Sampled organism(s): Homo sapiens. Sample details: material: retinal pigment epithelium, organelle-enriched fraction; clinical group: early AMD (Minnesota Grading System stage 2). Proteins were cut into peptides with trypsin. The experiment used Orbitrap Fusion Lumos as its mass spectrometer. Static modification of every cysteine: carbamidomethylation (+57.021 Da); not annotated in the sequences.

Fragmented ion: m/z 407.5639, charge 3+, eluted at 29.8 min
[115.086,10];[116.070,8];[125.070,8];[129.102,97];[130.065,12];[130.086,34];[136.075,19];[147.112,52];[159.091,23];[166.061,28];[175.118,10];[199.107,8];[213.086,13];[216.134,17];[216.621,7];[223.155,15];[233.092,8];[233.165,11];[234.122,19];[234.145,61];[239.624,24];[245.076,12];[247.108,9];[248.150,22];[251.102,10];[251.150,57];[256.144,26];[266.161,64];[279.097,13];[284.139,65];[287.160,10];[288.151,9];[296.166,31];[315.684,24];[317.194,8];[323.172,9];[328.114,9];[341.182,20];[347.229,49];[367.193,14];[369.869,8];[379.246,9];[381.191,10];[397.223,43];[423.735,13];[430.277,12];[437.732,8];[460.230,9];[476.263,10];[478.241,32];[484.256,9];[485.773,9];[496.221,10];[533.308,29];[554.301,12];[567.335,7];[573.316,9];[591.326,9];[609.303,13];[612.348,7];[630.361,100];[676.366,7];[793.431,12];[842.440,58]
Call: IHKPDPWLSK
Chance of being right: 0.99
Elemental formula: C58H89N15O14
Matched intensity: 74%
Cleavages seen: 8 of 9
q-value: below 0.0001
Protein match: Peroxisomal bifunctional enzyme (EHHADH, Q08426)
Location: 589-598
Organism: Homo sapiens
Observed mass: 1219.670 Da
Order not fixed by the main ion series: P4-D5
Peak labels:
  147.11 y1
  234.15 y2
  347.23 y3
  533.31 y4
  630.36 y5
  315.68 y5^2+
  842.44 y7
  485.77 y8^2+
  554.30 y9^2+
  369.87 y9^3+
  251.15 b2
  379.25 b3
  591.33 b5
  296.17 b5^2+
  437.73 b7^2+
  129.10 y1-H2O
  130.09 y1-NH3
  216.13 y2-H2O
  612.35 y5-H2O
  573.32 b5-H2O
  287.16 b5-H2O^2+
  223.16 a2
  213.09 internal PD
  256.14 internal PW-CO
  266.16 internal HK
  284.14 internal PW
  341.18 internal KPD
  397.22 internal PWL
  478.24 internal HKPD
  484.26 internal PWLS
  496.22 internal PDPW
  609.30 internal PDPWL
  159.09 Imm-W